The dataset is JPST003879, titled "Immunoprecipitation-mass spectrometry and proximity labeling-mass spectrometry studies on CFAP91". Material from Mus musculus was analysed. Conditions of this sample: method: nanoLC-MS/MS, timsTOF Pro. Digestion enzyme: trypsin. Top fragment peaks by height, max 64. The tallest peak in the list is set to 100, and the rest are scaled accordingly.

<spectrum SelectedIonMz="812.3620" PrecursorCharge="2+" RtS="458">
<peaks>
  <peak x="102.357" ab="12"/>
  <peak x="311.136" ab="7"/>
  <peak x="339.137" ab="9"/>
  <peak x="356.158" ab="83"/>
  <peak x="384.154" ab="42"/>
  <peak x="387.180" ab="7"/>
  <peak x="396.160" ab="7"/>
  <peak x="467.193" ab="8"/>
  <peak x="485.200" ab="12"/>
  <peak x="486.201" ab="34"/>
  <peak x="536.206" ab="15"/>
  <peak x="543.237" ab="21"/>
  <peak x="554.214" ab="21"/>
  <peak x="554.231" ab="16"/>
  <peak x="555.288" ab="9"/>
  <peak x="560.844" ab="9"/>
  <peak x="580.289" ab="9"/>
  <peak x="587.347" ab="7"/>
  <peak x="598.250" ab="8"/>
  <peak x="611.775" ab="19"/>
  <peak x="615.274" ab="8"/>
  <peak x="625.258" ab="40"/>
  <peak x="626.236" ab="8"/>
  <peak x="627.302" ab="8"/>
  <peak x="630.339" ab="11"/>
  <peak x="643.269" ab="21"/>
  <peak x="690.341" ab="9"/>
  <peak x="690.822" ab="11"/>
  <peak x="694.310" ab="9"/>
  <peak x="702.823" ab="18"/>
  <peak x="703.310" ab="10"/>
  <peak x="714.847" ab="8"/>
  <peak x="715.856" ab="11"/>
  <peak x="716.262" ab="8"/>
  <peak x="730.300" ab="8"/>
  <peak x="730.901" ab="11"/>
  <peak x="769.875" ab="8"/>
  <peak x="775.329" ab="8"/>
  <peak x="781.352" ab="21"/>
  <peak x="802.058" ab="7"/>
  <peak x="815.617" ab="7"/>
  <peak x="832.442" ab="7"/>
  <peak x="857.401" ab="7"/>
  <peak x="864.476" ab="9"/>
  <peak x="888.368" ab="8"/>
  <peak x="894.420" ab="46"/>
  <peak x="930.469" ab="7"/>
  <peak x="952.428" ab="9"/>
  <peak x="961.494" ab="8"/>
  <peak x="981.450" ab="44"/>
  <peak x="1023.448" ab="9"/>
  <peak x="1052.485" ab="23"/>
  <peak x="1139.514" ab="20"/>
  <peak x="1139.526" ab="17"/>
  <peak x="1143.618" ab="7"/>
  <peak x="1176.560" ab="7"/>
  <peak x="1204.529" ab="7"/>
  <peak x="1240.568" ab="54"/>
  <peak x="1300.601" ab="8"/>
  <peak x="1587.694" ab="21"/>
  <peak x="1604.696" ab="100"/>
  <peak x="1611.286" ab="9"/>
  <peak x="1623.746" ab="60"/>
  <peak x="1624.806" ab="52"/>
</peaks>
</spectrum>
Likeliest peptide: [Carbamidomethyl]-YYTSASGDEM[Oxidation]VSLK (35%); anything else (65%)
Observed mass: 1622.709 Da
Fragment matches: a2 (356.158); b2 (384.154); b3-H2O (467.193); b3 (485.200); b4-H2O (554.214); y12-H2O++ (611.775); a5 (615.274); b5-H2O (625.258); b5 (643.269); b6 (730.300); y8 (894.420); y9 (981.450); y10 (1052.485); y11 (1139.526); y12-CH4SO (1176.560); y12 (1240.568)